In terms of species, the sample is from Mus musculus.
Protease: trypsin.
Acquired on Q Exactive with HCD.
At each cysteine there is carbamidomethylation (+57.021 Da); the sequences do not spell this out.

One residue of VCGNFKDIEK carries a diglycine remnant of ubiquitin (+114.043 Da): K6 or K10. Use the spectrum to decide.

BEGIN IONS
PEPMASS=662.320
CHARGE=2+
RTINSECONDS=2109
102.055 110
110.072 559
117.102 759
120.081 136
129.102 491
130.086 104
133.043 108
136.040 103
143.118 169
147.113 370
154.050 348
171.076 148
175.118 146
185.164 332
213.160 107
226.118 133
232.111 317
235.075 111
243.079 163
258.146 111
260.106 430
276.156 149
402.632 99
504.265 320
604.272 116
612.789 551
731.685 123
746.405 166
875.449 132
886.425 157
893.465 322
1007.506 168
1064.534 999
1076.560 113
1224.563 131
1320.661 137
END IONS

The peptide is VCGNFK[+114.0429]DIEK; the site is K6. With the modification on K6 there is a fit to y1 at 147.113 and y2 at 276.156; with it on K10 there is not.

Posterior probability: 0.99
Peak identities: y8 at 1064.534, y9(2+) at 612.789, y1-18 at 129.102, b2 at 260.106, y1 at 147.113, y6 at 893.465, y4 at 504.265, a2 at 232.111, y7 at 1007.506, y5 at 746.405, y2 at 276.156, imm F at 120.081, y6-18 at 875.449, y9 at 1224.563, y9-17(2+) at 604.272, y2-18 at 258.146, imm E at 102.055, imm C(cam) at 133.043, y1-17 at 130.086